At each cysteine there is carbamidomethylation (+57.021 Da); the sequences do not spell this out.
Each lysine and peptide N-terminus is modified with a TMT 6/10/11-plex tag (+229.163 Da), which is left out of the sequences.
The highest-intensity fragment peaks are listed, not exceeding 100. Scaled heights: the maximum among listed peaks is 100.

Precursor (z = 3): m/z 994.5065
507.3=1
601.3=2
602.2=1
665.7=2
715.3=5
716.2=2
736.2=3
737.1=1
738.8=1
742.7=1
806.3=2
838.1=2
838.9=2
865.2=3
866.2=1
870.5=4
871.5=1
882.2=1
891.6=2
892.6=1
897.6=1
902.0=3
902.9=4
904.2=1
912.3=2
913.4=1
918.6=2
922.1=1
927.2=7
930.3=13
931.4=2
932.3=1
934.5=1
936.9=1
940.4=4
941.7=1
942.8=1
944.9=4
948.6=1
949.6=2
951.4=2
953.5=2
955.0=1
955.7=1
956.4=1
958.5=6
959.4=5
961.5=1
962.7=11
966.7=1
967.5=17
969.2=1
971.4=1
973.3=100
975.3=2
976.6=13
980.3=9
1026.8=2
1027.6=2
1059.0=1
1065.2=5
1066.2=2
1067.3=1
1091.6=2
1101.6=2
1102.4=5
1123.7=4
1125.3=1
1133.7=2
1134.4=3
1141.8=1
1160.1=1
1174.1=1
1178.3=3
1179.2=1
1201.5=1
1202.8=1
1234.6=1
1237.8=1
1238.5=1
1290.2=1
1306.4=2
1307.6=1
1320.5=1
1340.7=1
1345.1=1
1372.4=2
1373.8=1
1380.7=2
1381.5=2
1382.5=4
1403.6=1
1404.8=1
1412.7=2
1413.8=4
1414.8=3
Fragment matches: {"b4": 715.3, "b4 13C": 716.2, "y6": 736.2, "y6 13C": 737.1, "y7": 865.2, "y7 13C": 866.2, "y9": 1065.2, "y9 13C": 1066.2, "b15²⁺": 1123.7, "y10": 1178.3, "y10 13C": 1179.2}
Leading candidate: LQEDKEQM[Oxidation]AQQLAEETQGFQR
Match confidence: 0.99
Competing matches: none in contention
Modified residues: oxidation on M8 | Theoretical neutral mass: 2980.4966 Da | Mass error: +0.4 ppm | Share of listed intensity explained: 9% | Backbone bonds with an ion: 5 of 20 | From protein: Plectin (PLEC, Q15149) | Position in protein: 2483-2503 | Precursor neutral mass: 2980.498 Da | Residues whose order the peaks leave open: L1-D4, K5-Q11, A13-E14, T16-R21

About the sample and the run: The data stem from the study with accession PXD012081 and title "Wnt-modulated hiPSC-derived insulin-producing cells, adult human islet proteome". The sample analysed here came from Homo sapiens. Conditions of this sample: run type: fraction series; material: hiPSC-derived pancreatic endocrine cells and adult pancreatic islets (mixed in TMT pool); extract: basic pH reversed-phase peptide fraction. The digestion used trypsin. Acquired on Orbitrap Fusion with CID. Low-resolution MS/MS; allow 0.5 m/z on fragment masses.